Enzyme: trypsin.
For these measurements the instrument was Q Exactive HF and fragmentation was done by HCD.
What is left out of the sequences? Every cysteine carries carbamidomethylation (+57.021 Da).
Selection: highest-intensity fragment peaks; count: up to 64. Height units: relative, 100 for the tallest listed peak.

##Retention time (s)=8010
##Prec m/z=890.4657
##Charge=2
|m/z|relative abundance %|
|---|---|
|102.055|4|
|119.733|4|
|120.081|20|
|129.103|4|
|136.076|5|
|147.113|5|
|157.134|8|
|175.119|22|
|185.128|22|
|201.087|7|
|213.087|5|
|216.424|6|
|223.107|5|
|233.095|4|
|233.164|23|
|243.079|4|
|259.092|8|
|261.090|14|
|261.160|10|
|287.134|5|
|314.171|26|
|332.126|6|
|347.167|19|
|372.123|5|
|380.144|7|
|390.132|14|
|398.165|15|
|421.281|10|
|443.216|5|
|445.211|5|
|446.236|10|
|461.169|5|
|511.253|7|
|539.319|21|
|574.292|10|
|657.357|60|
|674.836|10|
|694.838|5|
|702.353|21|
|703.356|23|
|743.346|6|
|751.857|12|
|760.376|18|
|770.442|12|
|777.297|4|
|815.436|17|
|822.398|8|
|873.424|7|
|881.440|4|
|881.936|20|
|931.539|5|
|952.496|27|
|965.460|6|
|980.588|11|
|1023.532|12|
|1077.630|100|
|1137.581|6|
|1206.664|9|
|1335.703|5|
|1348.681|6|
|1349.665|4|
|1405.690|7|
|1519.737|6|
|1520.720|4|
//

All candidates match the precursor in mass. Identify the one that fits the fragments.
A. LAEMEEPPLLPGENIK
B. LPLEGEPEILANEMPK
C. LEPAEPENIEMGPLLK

A, peptide LAEMEEPPLLPGENIK.

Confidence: secure, 99%
Matched peaks: y1 at 147.11, y6 at 657.36, y7 at 770.44, y10 at 1077.63, y10^2 at 539.32, y11 at 1206.66, y12 at 1335.70, b2 at 185.13, b3 at 314.17, b4 at 445.21, b14 at 1520.72, y1-18 at 129.10, a2 at 157.13, int. AEM at 332.13, int. EME-18 at 372.12, int. EME at 390.13, int. PGEN at 398.17, int. PPLL at 421.28, int. AEME at 461.17, int. PGENI at 511.25, immonium E at 102.06